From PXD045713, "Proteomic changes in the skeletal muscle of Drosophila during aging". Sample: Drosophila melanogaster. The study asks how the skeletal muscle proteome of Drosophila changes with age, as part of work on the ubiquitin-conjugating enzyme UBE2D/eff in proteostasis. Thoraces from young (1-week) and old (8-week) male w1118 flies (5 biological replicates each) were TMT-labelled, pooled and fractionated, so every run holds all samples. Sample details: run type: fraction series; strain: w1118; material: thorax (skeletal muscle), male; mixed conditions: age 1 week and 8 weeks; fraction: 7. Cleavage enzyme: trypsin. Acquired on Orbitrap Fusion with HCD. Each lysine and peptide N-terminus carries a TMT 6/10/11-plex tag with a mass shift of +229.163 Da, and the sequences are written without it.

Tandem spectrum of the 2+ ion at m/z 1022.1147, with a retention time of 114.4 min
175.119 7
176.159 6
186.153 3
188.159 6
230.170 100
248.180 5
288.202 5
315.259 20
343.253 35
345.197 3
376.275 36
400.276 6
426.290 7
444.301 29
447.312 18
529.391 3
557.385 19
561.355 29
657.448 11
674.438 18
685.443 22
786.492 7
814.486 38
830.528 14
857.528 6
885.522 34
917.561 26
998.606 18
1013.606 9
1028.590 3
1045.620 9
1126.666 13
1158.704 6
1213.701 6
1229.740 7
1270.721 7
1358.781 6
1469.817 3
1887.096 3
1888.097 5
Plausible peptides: {"ITLQEALQSGVLNAK": "99%"}
Formula: C85[13C]8H161N21[15N]2O27
Theoretical neutral mass: 2042.2141 Da
Bond coverage: 14 of 14
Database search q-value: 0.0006
Species: Drosophila melanogaster
Order not fixed by the main ion series: none
Peak assignments:
m/z 376.275: y(1)
m/z 447.312: y(2)
m/z 561.355: y(3)
m/z 674.438: y(4)
m/z 830.528: y(6)
m/z 917.561: y(7)
m/z 1045.620: y(8)
m/z 1158.704: y(9)
m/z 1229.740: y(10)
m/z 1358.781: y(11)
m/z 343.253: b(1)
m/z 444.301: b(2)
m/z 557.385: b(3)
m/z 685.443: b(4)
m/z 814.486: b(5)
m/z 885.522: b(6)
m/z 998.606: b(7)
m/z 1126.666: b(8)
m/z 1213.701: b(9)
m/z 1270.721: b(10)
m/z 1028.590: y(8)-NH3
m/z 1469.817: y(12)-NH3
m/z 426.290: b(2)-H2O
m/z 315.259: a(1)
m/z 529.391: a(3)
m/z 657.448: a(4)
m/z 786.492: a(5)
m/z 857.528: a(6)
m/z 1013.606: parent-NH3++
m/z 230.170: intact tag